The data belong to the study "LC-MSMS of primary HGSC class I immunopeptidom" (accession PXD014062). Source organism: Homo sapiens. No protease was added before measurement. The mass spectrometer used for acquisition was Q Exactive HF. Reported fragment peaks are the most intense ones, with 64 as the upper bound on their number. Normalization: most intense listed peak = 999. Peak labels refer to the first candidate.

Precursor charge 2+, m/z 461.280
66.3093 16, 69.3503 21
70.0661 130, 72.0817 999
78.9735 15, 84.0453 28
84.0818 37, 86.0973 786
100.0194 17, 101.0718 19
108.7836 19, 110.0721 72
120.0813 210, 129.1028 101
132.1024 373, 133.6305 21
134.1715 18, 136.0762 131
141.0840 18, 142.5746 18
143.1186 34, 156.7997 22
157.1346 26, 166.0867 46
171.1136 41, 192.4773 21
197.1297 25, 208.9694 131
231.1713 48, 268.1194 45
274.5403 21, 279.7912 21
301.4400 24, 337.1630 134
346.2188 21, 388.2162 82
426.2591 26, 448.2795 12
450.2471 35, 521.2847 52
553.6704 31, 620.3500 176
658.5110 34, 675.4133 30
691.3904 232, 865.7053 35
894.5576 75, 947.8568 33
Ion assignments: 132.1024: y1, 231.1713: y2, 337.1630: b3, 450.2471: b4, 521.2847: b5, 620.3500: b6, 691.3904: b7, 143.1186: internal AV-CO, 171.1136: internal AV, 72.0817: immonium V, 84.0453: immonium Q-NH3, 86.0973: immonium L/I, 101.0718: immonium Q, 110.0721: immonium H
Putative peptide: AQHIAVAVL
How sure: 99%
Formula: C42H72N12O11
Monoisotopic mass: 920.5444 Da
Explained intensity: 66%
Bonds covered: 6 of 8
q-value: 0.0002
Source protein: Cyclin-Q (CCNQ, Q8N1B3)
Species: Homo sapiens